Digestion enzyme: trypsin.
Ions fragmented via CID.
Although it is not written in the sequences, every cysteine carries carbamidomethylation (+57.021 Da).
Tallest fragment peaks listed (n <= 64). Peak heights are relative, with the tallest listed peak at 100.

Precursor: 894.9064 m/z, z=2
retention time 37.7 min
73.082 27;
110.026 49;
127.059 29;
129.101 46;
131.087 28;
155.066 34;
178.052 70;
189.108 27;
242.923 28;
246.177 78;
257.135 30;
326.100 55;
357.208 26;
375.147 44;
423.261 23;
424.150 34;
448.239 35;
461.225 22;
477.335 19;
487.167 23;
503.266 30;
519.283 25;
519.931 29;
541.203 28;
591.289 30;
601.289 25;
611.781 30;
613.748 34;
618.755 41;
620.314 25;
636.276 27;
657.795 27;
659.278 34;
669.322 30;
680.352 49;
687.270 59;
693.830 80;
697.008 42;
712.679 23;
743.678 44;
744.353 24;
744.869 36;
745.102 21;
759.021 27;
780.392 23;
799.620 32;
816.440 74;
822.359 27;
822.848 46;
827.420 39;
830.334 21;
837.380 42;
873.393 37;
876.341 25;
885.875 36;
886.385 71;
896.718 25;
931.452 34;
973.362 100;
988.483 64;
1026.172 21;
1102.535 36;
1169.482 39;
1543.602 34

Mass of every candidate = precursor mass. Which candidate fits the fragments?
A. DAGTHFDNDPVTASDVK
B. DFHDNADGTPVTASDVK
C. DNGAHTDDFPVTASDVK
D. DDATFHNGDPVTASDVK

Answer D: DDATFHNGDPVTASDVK.

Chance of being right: 99%
Matched peaks: y1-H2O 129.101 | y2 246.177 | int TASD 375.147 | y4 448.239 | y5 519.283 | y12-NH3++ 611.781 | y6 620.314 | a6 659.278 | b6 687.270 | y13++ 693.830 | y14++ 744.353 | y8 816.440 | y16++ 837.380 | prec-NH3++ 886.385 | y9 931.452 | b9 973.362 | y10 988.483 | y11 1102.535 | b11 1169.482 | b15 1543.602